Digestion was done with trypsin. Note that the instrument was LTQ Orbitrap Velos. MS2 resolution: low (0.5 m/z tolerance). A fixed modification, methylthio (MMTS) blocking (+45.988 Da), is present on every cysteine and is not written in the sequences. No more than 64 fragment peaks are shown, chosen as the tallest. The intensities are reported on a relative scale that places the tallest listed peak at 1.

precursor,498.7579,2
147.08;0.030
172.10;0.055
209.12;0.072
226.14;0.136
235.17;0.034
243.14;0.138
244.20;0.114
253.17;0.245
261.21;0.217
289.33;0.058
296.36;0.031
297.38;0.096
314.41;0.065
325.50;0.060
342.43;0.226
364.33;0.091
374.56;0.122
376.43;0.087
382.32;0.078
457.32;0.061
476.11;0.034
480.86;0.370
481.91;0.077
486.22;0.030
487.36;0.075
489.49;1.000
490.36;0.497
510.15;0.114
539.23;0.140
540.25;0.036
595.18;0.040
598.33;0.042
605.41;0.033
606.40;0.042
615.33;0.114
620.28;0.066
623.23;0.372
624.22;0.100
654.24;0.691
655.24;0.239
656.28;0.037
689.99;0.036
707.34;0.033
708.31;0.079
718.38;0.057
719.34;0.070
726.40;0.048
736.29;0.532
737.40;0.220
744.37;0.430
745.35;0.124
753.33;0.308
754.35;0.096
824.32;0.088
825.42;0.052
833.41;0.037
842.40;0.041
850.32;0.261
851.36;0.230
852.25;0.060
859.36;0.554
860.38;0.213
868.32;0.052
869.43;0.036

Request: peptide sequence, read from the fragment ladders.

Given a precursor m/z of 498.7579 and a charge of 2+, the neutral mass equals 995.501 Da.

y ladder from the C-terminus, baseline water + proton = 19.018:
y1 147.08: +128.06 = K/Q
y2 261.21: +114.13 = N
y4 487.36: +226.15 = a gap, perhaps E + P, or L/I + L/I
y5 615.33: +127.97 = K/Q
y6 744.37: +129.04 = E
y7 859.36: +114.99 = D
Final y -> MH+: 137.15 = H

For the b series, read from the N-terminus and start from a proton (1.007):
b2 253.17: +252.16 = a gap, perhaps D + H
b4 510.15: +256.98 = a gap, perhaps A + W, or E + K/Q, or R + T
b5 623.23: +113.08 = L/I
b6 736.29: +113.06 = L/I
b7 850.32: +114.03 = N
Going from the last b ion to the whole peptide (MH+ minus water): 128.18 = K/Q

Sequence matched: HDEQLLNK (theoretical mass 995.504 Da). The masses do not tell L from I or K from Q, so that choice is not read from the ladders.

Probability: 0.99
Labelled peaks:
  489.49 parent-H2O++
  859.36 y7
  736.29 b6
  744.37 y6
  623.23 b5
  850.32 b7
  253.17 b2
  737.40 b6 isotope
  261.21 y2
  860.38 y7 isotope
  243.14 y2-H2O
  745.35 y6 isotope
  615.33 y5
  510.15 b4
  624.22 b5 isotope
  708.31 a6
  487.36 y4
  719.34 b6-NH3
  718.38 b6-H2O
  726.40 y6-H2O
  598.33 y5-NH3
  842.40 y7-NH3
  833.41 b7-NH3
  147.08 y1